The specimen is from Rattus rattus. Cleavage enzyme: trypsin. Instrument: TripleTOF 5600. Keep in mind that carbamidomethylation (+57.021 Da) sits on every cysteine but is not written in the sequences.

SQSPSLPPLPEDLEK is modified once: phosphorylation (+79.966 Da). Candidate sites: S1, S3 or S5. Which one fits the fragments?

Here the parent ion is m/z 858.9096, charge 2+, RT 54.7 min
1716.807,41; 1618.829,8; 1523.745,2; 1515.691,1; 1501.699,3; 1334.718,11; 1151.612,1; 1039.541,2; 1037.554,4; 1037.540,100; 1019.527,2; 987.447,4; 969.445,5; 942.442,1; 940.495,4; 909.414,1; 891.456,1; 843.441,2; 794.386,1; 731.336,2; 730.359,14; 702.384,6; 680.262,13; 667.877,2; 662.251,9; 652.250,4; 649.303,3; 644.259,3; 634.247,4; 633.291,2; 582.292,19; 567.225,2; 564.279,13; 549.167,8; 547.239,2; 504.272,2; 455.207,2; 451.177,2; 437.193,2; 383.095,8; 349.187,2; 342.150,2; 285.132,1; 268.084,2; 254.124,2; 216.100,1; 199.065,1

So it is S3: SQS[Phospho]PSLPPLPEDLEK. b2 at 216.100 and y13 at 1501.699: consistent with S3, not with S1. Ion evidence (b3 at 383.095 and y12 at 1334.718) fits S3, not S5.

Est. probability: 99%
Labelled peaks: 730.359 y6, 843.441 y7, 940.495 y8, 1037.554 y9, 1334.718 y12, 1501.699 y13, 216.100 b2, 383.095 b3, 680.262 b6, 987.447 b9, 1019.527 y9-H2O, 549.167 b5-H2O, 582.292 b6-H3PO4, 662.251 b6-H2O, 969.445 b9-H2O, 1716.807 precursor